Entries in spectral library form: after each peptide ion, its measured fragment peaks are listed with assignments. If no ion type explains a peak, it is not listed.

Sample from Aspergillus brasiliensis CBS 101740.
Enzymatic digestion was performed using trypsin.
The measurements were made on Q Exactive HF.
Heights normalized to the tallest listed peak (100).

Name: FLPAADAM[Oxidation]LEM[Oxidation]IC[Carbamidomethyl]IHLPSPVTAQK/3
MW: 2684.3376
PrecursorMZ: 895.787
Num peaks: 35
233.164 45 a2
240.134 23 int. PAA
251.149 7 int. IH
258.145 7 y2-NH3
261.159 17 b2
275.171 6 y2
346.208 6 y3
355.161 30 int. PAAD
426.196 7 int. PAADA
447.257 12 y4
539.302 4 y10++
573.236 7 int. PAADAM[Oxidation]
643.376 14 y6
730.405 4 y7
805.920 5 y14++
809.071 25 y22+++
827.460 100 y8
870.440 9 y15++
926.978 11 y16++
940.546 24 y9
968.496 9 y17-CH4SO++
1000.498 8 y17++
1004.016 8 y18-CH4SO++
1036.019 10 y18++
1061.530 10 y19-CH4SO++
1077.598 22 y10
1093.535 13 y19++
1097.047 11 y20-CH4SO++
1129.049 9 y20++
1164.575 5 y21++
1190.681 8 y11
1213.098 10 y22++
1350.708 12 y12
1463.811 6 y13
1739.878 4 y15
Probability correct: 0.99